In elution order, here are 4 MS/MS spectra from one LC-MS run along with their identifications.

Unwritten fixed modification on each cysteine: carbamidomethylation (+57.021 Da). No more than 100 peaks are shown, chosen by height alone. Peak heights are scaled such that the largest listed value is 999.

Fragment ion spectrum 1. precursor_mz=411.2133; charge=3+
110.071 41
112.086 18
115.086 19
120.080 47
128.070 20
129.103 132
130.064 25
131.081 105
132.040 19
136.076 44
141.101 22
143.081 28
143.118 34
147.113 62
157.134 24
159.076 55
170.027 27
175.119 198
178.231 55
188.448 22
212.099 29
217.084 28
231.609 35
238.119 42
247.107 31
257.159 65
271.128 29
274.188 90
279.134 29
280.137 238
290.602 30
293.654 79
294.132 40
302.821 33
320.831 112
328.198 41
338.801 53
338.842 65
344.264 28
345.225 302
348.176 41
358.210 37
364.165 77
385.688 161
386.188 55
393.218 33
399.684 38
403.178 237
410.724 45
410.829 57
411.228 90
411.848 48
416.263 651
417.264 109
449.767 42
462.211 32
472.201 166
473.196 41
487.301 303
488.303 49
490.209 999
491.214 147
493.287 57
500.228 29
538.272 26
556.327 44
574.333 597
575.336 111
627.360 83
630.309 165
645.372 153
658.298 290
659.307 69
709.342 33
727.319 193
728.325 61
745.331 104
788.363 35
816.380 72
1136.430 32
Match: RMDSPASAAAVR, probability 0.99
Order taken from the database: R1-D3
Fragment assignments: imm R-NH3 112.086, int AA-CO 115.086, int AS-CO 131.081, int AA 143.081, int AS 159.076, y1 175.119, y2-NH3 257.159, y2 274.188, b5^2 294.132, y3-NH3 328.198, y3 345.225, b7-H2O^2 364.165, b8-H2O^2 399.684, b3 403.178, y4 416.263, y4 iso1 417.264, a4 462.211, b4-H2O 472.201, y5 487.301, y5 iso1 488.303, b4 490.209, b4 iso1 491.214, y6-H2O 556.327, y6 574.333, y6 iso1 575.336, y7-H2O 627.360, a6 630.309, y7 645.372, b6 658.298, b6 iso1 659.307, b7-H2O 727.319, b7-H2O iso1 728.325, b7 745.331

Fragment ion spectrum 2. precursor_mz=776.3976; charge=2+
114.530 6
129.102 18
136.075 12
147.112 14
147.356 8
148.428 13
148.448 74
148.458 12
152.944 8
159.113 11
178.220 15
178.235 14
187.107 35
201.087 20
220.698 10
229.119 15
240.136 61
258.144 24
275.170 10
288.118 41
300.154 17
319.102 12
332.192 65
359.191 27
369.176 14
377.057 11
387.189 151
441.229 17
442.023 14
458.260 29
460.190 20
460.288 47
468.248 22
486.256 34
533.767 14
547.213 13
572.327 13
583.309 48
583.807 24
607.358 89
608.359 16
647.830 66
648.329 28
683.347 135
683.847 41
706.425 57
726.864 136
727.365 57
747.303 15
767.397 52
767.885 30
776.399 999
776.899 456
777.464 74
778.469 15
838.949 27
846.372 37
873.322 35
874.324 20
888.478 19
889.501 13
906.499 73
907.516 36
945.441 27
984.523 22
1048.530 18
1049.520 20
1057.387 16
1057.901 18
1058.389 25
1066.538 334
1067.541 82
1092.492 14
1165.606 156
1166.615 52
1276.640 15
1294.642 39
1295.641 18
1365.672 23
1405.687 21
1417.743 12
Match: VSAEVCEAVFKGQK, probability 0.99
Order taken from the database: E7-A8
Fragment assignments: y1-H2O 129.102, y1 147.112, a2 159.113, b2 187.107, int AE 201.087, int EV 229.119, b3-H2O 240.136, b3 258.144, y2 275.170, int SAE 288.118, int AEV 300.154, y3 332.192, a4 359.191, b4-H2O 369.176, b4 387.189, a5 458.260, y4 460.288, b5-H2O 468.248, b5 486.256, y9^2 533.767, y10^2 583.309, y10^2 iso1 583.807, y5 607.358, y5 iso1 608.359, y11^2 647.830, y11^2 iso1 648.329, y12^2 683.347, y12^2 iso1 683.847, y6 706.425, y13^2 726.864, y13^2 iso1 727.365, p-H2O^2 767.397, p-NH3^2 767.885, p^2 776.399, p^2 iso1 776.899, b8 846.372, y8-H2O 888.478, y8 906.499, b9 945.441, y9-H2O 1048.530, y9-NH3 1049.520, y9 1066.538, y9 iso1 1067.541, b10 1092.492, y10 1165.606, y10 iso1 1166.615, y11-H2O 1276.640, y11 1294.642, y11 iso1 1295.641, y12 1365.672, b13 1405.687

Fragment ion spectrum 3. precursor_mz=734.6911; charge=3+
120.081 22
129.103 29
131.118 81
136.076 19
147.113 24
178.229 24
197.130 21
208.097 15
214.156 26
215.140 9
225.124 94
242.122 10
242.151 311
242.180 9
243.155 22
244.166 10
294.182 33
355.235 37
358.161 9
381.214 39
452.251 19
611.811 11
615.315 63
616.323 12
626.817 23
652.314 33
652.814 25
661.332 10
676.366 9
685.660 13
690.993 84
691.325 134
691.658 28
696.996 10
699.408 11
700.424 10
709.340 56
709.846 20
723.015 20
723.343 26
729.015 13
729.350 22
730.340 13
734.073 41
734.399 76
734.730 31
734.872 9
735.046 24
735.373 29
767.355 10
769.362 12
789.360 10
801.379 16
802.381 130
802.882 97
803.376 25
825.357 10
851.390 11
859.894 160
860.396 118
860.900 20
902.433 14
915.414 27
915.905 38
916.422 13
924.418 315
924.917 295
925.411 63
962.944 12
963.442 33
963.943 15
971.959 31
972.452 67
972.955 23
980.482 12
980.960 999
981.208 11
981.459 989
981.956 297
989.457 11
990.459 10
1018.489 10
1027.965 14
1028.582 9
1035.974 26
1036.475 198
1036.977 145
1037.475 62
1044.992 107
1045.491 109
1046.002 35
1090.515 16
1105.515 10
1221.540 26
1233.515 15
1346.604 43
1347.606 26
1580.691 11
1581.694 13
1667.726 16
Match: IQLEDWNGRTSTADYASFK, probability 0.99
Order taken from the database: G8-R9
Fragment assignments: imm F 120.081, y1-H2O 129.103, imm Y 136.076, y1 147.113, a2 214.156, b2-NH3 225.124, b2 242.151, b2 iso1 243.155, y2 294.182, b3 355.235, int LED 358.161, y3 381.214, y4 452.251, y5 615.315, y5 iso1 616.323, y12^2 652.314, y12^2 iso1 652.814, y18^3 696.996, y13^2 709.340, y13^2 iso1 709.846, p-NH3^3 729.015, p-NH3^3 iso1 729.350, y6 730.340, y7 801.379, y14^2 802.381, y14^2 iso1 802.882, y14^2 iso2 803.376, y15-NH3^2 851.390, y15^2 859.894, y15^2 iso1 860.396, y15^2 iso2 860.900, y8 902.433, y16-H2O^2 915.414, y16-NH3^2 915.905, y16^2 924.418, y16^2 iso1 924.917, y16^2 iso2 925.411, y17-H2O^2 971.959, y17-NH3^2 972.452, y17-NH3^2 iso1 972.955, y17^2 980.960, y17^2 iso1 981.459, y17^2 iso2 981.956, y9 989.457, y9 iso1 990.459, y18-H2O^2 1035.974, y18-NH3^2 1036.475, y18-NH3^2 iso1 1036.977, y18-NH3^2 iso2 1037.475, y18^2 1044.992, y18^2 iso1 1045.491, y10 1090.515

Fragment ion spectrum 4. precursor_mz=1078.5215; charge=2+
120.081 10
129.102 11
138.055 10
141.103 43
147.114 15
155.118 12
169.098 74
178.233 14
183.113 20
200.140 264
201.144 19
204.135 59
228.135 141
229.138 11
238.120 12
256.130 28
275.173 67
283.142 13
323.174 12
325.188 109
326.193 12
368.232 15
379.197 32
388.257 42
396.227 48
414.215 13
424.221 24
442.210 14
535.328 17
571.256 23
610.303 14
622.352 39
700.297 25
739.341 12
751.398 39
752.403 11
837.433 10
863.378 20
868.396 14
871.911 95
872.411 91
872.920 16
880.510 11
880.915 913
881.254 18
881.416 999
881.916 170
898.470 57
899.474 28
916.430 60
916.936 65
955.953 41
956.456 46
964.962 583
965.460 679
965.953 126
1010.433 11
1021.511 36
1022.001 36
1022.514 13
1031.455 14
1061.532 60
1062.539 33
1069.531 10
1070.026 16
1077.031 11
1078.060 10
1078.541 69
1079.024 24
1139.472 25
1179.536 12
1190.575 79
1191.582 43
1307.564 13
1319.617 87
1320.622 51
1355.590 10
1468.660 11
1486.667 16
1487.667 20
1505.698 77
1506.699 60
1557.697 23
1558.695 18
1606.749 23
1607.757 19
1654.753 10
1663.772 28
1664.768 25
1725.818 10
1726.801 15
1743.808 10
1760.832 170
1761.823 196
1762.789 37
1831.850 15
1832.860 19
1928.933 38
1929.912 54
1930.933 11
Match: NLPAPGTWEEYFESFLAGK, probability 0.99
Order taken from the database: none
Fragment assignments: imm F 120.081, y1-H2O 129.102, int PA-CO 141.103, y1 147.114, int PA 169.098, a2 200.140, a2 iso1 201.144, y2 204.135, b2 228.135, b2 iso1 229.138, int PGT-H2O 238.120, int PGT 256.130, y3 275.173, int PAPG 323.174, b3 325.188, b3 iso1 326.193, a4 368.232, b4-NH3 379.197, y4 388.257, b4 396.227, int PAPGT 424.221, int PGTW 442.210, y5 535.328, int PGTWE 571.256, int PAPGTW 610.303, y6 622.352, int PGTWEE 700.297, y7 751.398, y7 iso1 752.403, b8 837.433, y15-H2O^2 871.911, y15-H2O^2 iso1 872.411, y15-H2O^2 iso2 872.920, y15^2 880.915, y15^2 iso1 881.416, y15^2 iso2 881.916, y8 898.470, y8 iso1 899.474, y16^2 916.430, y16^2 iso1 916.936, y17-H2O^2 955.953, y17-H2O^2 iso1 956.456, y17^2 964.962, y17^2 iso1 965.460, y18^2 1021.511, y9 1061.532, y9 iso1 1062.539, p-H2O^2 1069.531, p-H2O^2 iso1 1070.026, y10 1190.575, y10 iso1 1191.582, y11 1319.617, y11 iso1 1320.622, y12 1505.698, y12 iso1 1506.699, y13 1606.749, y13 iso1 1607.757, y14 1663.772, y14 iso1 1664.768, y15-NH3 1743.808, y15 1760.832, y15 iso1 1761.823, y16 1831.850, y16 iso1 1832.860, y17 1928.933

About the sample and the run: Proteolytic enzyme: trypsin. Tandem mass spectra were obtained on Orbitrap Fusion Lumos by means of HCD fragmentation.